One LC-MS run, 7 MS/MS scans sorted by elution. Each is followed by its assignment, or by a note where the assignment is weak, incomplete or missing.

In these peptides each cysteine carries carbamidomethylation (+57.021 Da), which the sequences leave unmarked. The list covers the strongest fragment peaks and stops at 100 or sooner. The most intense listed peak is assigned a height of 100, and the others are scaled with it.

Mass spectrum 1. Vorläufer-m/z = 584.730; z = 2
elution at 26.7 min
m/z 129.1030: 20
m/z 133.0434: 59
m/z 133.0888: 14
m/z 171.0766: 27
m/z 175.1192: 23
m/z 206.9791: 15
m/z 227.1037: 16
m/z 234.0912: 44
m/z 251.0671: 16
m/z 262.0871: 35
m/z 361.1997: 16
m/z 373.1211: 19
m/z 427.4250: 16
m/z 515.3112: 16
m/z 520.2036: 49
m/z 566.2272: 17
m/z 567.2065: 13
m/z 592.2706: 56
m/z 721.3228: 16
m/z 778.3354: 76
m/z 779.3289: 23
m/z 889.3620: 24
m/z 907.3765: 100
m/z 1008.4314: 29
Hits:
1. CTEGEACWR	high
Mods: only the fixed ones; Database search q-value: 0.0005; Protein: Inactive AA13 family lytic polysaccharide monooxygenase (AA13, Q2U8Y3); Specificity: one end was not made by the enzyme
Interpreted peaks:
mz,ion
175.1192,y1
361.1997,y2
592.2706,y4
721.3228,y5
778.3354,y6
907.3765,y7
1008.4314,y8
262.0871,b2
889.3620,y7-H2O
373.1211,b3-H2O
133.0434,a1
234.0912,a2

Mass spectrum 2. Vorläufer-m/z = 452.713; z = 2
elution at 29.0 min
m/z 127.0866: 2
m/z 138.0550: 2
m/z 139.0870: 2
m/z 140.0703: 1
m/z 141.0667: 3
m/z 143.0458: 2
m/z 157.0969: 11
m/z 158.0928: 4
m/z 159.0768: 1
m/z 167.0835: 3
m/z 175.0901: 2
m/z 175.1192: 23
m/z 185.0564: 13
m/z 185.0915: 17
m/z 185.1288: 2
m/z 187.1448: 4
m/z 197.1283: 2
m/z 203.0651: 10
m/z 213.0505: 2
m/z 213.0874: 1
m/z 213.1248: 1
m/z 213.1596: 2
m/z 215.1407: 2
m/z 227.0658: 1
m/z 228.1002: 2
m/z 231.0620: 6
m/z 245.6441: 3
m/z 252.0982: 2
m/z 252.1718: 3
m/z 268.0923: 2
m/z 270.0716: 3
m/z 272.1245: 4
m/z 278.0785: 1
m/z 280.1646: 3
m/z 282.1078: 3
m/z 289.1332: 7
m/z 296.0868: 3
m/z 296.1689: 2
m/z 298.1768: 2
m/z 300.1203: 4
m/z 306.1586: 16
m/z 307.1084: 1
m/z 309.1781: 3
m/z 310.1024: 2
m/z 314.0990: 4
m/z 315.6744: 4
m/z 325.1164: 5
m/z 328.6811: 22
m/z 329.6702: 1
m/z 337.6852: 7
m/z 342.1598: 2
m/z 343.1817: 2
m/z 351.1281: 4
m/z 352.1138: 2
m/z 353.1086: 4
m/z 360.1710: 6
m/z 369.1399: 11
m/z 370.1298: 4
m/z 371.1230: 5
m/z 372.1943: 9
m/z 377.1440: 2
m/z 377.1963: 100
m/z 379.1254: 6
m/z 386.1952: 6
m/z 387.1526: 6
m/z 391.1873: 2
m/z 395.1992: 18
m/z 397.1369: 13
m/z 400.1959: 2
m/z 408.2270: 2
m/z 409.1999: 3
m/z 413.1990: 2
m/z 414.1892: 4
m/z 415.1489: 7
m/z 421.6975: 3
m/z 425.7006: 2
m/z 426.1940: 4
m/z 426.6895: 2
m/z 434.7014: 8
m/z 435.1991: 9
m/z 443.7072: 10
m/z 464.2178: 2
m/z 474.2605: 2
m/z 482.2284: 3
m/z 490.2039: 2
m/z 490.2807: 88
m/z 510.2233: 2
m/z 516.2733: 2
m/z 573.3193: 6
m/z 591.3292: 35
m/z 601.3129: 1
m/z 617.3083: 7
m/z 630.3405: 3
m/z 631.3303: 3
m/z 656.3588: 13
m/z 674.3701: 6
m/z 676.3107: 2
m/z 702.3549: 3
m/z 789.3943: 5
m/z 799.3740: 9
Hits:
1. DDT[-18.0106]TIAMR	fairly high
Mods: dehydration on T3; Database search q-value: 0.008
Interpreted peaks:
mz,ion
175.1192,y1
306.1586,y2
377.1963,y3
490.2807,y4
245.6441,y4^2
591.3292,y5
296.1689,y5^2
674.3701,y6
337.6852,y6^2
789.3943,y7
395.1992,y7^2
231.0620,b2
314.0990,b3
415.1489,b4
158.0928,y1-NH3
289.1332,y2-NH3
360.1710,y3-NH3
573.3193,y5-H2O
656.3588,y6-H2O
328.6811,y6-H2O^2
386.1952,y7-H2O^2
213.0505,b2-H2O
296.0868,b3-H2O
397.1369,b4-H2O
510.2233,b5-H2O
203.0651,a2
387.1526,a4
443.7072,prec-H2O^2
157.0969,T[-18.0106]T-CO internal
167.0835,T[-18.0106]T-H2O internal
185.0915,T[-18.0106]T internal
185.1288,IA internal
187.1448,TI-CO internal
197.1283,TI-H2O internal
215.1407,TI internal
280.1646,T[-18.0106]TI-H2O internal
282.1078,DT[-18.0106]T-H2O internal
298.1768,T[-18.0106]TI internal
300.1203,DT[-18.0106]T internal

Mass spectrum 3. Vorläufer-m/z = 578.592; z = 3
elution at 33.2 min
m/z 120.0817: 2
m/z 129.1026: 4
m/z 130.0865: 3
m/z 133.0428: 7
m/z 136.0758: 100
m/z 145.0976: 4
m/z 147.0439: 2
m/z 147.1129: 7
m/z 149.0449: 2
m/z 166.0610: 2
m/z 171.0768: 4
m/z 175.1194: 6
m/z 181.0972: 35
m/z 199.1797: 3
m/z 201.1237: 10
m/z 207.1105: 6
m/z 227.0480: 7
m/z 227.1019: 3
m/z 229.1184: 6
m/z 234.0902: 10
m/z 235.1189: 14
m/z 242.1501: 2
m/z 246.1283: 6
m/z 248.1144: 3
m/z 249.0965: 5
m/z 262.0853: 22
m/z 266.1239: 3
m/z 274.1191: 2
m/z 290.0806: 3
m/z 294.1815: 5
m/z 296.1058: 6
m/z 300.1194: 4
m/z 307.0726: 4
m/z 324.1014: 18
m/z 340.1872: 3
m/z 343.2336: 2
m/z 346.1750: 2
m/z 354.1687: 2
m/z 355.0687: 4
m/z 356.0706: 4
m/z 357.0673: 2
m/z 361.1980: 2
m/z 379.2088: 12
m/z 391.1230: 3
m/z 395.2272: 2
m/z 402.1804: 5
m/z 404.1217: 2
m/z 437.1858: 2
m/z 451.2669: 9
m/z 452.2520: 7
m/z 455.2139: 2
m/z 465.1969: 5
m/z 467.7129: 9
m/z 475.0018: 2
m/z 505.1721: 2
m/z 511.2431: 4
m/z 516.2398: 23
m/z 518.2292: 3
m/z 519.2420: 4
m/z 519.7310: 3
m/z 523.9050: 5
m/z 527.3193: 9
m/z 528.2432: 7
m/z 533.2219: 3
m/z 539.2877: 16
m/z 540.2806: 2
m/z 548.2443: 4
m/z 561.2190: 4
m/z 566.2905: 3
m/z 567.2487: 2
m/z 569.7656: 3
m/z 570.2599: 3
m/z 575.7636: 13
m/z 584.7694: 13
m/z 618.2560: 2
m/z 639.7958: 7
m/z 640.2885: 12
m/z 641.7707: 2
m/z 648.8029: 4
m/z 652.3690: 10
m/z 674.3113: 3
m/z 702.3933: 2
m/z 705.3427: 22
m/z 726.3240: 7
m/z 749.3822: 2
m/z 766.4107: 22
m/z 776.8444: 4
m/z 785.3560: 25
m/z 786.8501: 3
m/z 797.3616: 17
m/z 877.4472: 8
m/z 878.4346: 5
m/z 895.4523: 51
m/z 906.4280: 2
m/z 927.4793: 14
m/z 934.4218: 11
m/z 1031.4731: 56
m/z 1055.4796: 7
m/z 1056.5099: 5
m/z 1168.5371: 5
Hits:
1. YCLQHPHACDLYR as its M+1 isotope	high
Mods: only the fixed ones; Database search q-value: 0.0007; Protein: Beta-hexosaminidase (AO090005000639, Q2URY6)
Interpreted peaks:
mz,ion
175.1194,y1
451.2669,y3
566.2905,y4
726.3240,y5
797.3616,y6
934.4218,y7
467.7129,y7^2
1031.4731,y8
516.2398,y8^2
1168.5371,y9
584.7694,y9^2
648.8029,y10^2
705.3427,y11^2
785.3560,y12^2
523.9050,y12^3
324.1014,b2
437.1858,b3
575.7636,y9-H2O^2
639.7958,y10-H2O^2
640.2885,y10-NH3^2
776.8444,y12-NH3^2
296.1058,a2
201.1237,DL-CO internal
229.1184,DL internal
235.1189,HP internal
242.1501,LQ internal
266.1239,QH internal
379.2088,LQH internal
402.1804,CLQ internal
133.0428,immonium C(cam)
136.0758,immonium Y

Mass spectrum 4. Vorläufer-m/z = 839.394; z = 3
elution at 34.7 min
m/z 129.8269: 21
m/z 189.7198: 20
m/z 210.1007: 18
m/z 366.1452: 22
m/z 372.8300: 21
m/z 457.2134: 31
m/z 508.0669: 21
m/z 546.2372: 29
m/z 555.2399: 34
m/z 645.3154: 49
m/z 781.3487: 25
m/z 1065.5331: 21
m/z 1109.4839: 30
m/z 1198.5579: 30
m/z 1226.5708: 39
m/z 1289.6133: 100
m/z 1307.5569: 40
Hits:
1. RGDQPPCNTTVPQTCQVGDISGK as its M+1 isotope	low
Interpreted peaks:
mz,ion
1289.6133,y12
645.3154,y12^2
457.2134,b4
1226.5708,b11
1109.4839,b10-H2O
555.2399,b10-H2O^2
1198.5579,a11

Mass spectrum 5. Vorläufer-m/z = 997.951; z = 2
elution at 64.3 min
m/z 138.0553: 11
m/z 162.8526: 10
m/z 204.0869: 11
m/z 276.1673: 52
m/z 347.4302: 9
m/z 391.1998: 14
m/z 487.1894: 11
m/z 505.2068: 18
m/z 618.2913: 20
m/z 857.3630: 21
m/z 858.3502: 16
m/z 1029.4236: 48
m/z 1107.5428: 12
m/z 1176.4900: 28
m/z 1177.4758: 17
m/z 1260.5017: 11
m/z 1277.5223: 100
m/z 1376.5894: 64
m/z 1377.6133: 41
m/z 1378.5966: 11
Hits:
1. EFNNLVTFGDSYTDDTR as its M+1 isotope	fairly high
Mods: none; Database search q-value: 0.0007; Protein: DNA, SC111 (AO090701000315, Q2U8S1)
Interpreted peaks:
mz,ion
276.1673,y2
391.1998,y3
857.3630,y7
1029.4236,y9
1176.4900,y10
1277.5223,y11
1376.5894,y12
505.2068,b4
618.2913,b5
1260.5017,y11-NH3
487.1894,b4-H2O

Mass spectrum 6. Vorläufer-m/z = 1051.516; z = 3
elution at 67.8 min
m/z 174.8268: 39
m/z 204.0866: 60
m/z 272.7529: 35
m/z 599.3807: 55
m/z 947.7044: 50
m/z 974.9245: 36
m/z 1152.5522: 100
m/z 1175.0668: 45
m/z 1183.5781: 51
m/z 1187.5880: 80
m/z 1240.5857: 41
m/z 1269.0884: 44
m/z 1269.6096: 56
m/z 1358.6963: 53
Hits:
1. GSLSGTLGNPTPDHVATW[+3.9949]GLSDEDAAPILEK	very low
Interpreted peaks:
mz,ion
599.3807,y5
1187.5880,y11
1183.5781,y22^2
1240.5857,y23^2
1269.0884,y24^2
1175.0668,y22-NH3^2

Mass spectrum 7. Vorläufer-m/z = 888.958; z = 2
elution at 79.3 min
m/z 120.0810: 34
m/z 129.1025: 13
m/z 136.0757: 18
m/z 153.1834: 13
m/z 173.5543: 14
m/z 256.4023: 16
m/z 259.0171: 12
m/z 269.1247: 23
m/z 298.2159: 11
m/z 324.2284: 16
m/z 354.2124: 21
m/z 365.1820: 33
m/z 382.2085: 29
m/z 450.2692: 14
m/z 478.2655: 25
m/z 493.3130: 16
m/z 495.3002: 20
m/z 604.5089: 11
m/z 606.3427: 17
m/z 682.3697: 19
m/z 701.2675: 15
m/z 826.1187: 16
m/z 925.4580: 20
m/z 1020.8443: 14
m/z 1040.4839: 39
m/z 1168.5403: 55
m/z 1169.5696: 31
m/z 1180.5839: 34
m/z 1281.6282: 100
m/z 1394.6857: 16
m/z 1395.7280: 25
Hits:
1. NGPLILQDAGDFFVGGR as its M+1 isotope	fairly high
Mods: none; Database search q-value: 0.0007; Protein: DNA, SC011 (AO090011000131, Q2U185)
Interpreted peaks:
mz,ion
682.3697,y6
925.4580,y9
1040.4839,y10
1168.5403,y11
1281.6282,y12
269.1247,b3
382.2085,b4
495.3002,b5
365.1820,b4-NH3
478.2655,b5-NH3
354.2124,a4
324.2284,PLI internal
120.0810,immonium F

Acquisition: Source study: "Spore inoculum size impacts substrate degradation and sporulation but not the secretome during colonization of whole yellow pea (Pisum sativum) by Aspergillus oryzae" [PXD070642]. The study's record names Lathyrus oleraceus and Aspergillus oryzae RIB40. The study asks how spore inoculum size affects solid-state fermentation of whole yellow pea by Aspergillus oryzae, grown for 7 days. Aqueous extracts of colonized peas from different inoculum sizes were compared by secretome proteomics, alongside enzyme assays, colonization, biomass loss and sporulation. Aqueous extracts of colonized peas; SDC lysis, TCEP/CAA reduction-alkylation, Lys-C/trypsin digestion, C18 cleanup; nanoLC C18 85 min gradient, Orbitrap Exploris 480 DDA HCD, technical triplicates. The sample was digested using trypsin. Acquisition was done on Orbitrap Exploris 480.